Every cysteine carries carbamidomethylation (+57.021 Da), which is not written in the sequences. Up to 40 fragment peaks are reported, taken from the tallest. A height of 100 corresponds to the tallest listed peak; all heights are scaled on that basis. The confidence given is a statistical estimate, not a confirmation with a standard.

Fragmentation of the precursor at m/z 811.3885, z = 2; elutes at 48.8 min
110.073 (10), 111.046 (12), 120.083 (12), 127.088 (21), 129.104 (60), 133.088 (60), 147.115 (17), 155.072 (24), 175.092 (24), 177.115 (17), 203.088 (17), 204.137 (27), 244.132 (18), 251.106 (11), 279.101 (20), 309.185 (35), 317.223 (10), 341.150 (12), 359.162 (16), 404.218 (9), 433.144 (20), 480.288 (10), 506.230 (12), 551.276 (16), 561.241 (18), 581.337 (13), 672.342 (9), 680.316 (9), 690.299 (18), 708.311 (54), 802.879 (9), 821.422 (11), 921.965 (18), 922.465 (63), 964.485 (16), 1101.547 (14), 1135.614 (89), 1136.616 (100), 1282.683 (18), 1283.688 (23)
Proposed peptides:
1) DYLEHFENGLAEGK (0.90)
Modifications: none
Error: +12.6 ppm
Protein match: DUF1700 domain-containing protein (RAK27_15335, A0AAW9JWM1)
Position in protein: 28-41
Organism: Carnobacterium maltaromaticum
Neutral mass: 1620.762 Da
Explained peaks: [(110.073, "imm H"), (120.083, "imm F"), (129.104, "y1-18"), (147.115, "y1"), (204.137, "y2"), (251.106, "a2"), (279.101, "b2"), (404.218, "y4"), (551.276, "y10^2"), (672.342, "y12^2"), (802.879, "precursor-17^2"), (964.485, "y9"), (1101.547, "y10")]

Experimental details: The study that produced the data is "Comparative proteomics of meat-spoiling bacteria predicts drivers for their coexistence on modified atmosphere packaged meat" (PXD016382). The sample: material: bacterial cells; medium: meat simulation medium; time: exponential growth phase. Enzymatic digestion was performed using trypsin. Instrument = Q Exactive HF-X; fragmentation = HCD.